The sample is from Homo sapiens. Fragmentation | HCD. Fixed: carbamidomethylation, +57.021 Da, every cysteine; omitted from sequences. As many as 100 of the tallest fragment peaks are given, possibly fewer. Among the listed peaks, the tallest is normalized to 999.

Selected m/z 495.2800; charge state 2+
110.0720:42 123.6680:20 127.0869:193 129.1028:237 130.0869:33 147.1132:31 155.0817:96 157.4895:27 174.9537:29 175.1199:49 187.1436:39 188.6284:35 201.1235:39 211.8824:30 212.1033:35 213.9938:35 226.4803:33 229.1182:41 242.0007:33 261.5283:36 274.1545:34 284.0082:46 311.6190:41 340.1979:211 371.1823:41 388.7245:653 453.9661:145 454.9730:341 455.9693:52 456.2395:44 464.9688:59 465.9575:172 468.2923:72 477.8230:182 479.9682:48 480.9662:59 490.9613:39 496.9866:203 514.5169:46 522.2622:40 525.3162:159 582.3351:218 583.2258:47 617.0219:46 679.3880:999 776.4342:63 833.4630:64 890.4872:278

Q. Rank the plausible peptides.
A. VGGPPGGPPVR (high)

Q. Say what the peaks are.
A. internal GP-CO = 127.0869, a2 = 129.1028, internal GP = 155.0817, y1 = 175.1199, internal GGP = 212.1033, y7++ = 340.1979, y8++ = 388.7245, y4 = 468.2923, b7 = 522.2622, y5 = 525.3162, y6 = 582.3351, y7 = 679.3880, y8 = 776.4342, y9 = 833.4630, y10 = 890.4872

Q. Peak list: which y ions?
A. y1, y4, y5, y6, y7, y8, y9 and y10.

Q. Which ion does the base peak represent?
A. The annotation at m/z 679.3880 is y7, which stands for the last 7 residues (PGGPPVR), charge 1+.

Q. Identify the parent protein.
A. Putative segment polarity protein dishevelled homolog DVL1P1 (DVL1P1, P54792), residues 629 to 639 (other genes whose proteins hold it: 1).